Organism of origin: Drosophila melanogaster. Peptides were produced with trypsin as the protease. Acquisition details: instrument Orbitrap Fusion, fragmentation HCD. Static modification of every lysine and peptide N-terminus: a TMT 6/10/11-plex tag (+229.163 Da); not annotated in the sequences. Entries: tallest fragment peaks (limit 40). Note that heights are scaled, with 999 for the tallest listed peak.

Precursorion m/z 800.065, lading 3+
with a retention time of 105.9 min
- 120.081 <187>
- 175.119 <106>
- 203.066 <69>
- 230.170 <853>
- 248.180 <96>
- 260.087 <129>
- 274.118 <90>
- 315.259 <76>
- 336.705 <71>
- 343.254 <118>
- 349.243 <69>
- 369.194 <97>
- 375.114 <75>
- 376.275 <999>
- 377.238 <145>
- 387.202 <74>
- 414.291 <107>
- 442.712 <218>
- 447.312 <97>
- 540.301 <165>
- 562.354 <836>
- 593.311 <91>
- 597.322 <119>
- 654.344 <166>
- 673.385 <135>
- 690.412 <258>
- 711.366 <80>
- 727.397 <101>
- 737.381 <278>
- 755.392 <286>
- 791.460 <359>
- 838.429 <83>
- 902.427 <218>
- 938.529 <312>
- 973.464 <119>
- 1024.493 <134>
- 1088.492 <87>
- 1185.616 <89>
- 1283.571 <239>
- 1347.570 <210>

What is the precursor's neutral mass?
2397.173 Da, where the mass equals 3 times (m/z − 1.00728).

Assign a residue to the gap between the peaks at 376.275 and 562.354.
A difference of 186.079 is observed; it matches tryptophan (W), residue mass 186.079.

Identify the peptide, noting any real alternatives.
FYGGTM[Oxidation]ADSGDIFTQWK (confidence 99%)

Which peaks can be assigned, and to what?
376.275 → y1
562.354 → y2
690.412 → y3
791.460 → y4
938.529 → y5
377.238 → b1
540.301 → b2
597.322 → b3
654.344 → b4
755.392 → b5
902.427 → b6
973.464 → b7
1088.492 → b8
1347.570 → b11
673.385 → y3-NH3
737.381 → b5-H2O
838.429 → b6-CH4SO
1024.493 → b8-CH4SO
1283.571 → b11-CH4SO
349.243 → a1
727.397 → a5
203.066 → internal DS
260.087 → internal DSG
375.114 → internal DSGD
120.081 → immonium F
230.170 → tag ion

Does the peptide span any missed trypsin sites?
Count: 0.

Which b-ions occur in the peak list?
b1, b2, b3, b4, b5, b6, b7, b8 and b11.